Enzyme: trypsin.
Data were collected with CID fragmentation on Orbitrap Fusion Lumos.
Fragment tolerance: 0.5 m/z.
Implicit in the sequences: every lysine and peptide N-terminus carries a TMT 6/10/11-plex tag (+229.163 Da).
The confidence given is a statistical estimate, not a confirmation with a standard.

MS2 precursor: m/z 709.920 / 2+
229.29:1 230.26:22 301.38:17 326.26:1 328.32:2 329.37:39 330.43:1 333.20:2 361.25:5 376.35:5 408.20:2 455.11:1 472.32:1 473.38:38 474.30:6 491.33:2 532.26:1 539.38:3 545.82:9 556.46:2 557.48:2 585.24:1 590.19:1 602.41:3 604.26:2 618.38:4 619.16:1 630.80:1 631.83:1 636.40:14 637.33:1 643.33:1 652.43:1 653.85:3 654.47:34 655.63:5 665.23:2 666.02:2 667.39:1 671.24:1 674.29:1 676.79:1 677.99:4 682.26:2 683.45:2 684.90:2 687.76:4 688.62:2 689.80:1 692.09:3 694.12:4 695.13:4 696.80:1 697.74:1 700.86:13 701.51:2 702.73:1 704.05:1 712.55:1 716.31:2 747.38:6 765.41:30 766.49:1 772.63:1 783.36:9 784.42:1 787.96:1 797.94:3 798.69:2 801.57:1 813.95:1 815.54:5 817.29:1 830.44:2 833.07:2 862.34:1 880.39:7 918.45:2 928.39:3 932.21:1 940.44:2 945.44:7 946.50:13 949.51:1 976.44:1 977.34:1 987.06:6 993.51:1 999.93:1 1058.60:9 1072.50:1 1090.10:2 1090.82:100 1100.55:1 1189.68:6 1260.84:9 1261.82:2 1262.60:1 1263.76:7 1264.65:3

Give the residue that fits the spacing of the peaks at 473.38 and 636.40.
They sit 163.02 apart, and that matches tyrosine (Y) (residue mass 163.06).

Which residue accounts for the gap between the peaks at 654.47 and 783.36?
Spacing 128.89 -> glutamate (E), residue mass 129.04.

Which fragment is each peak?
{"376.35": "y1 +K", "473.38": "y2 +P", "636.40": "y3 +Y", "765.41": "y4 +E", "880.39": "y5 +D", "1090.82": "y7 +PL", "545.82": "y7 2+", "329.37": "b1 +V", "539.38": "b3 +PL", "654.47": "b4 +D", "783.36": "b5 +E", "946.50": "b6 +Y", "618.38": "y3-H2O", "747.38": "y4-H2O", "301.38": "a1", "700.86": "precursor-H2O 2+", "474.30": "y2 isotope", "637.33": "y3 isotope", "655.63": "b4 isotope", "766.49": "y4 isotope", "784.42": "b5 isotope"}

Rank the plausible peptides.
1. VPLDEYPK: 99%

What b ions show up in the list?
b1, b3, b4, b5 and b6.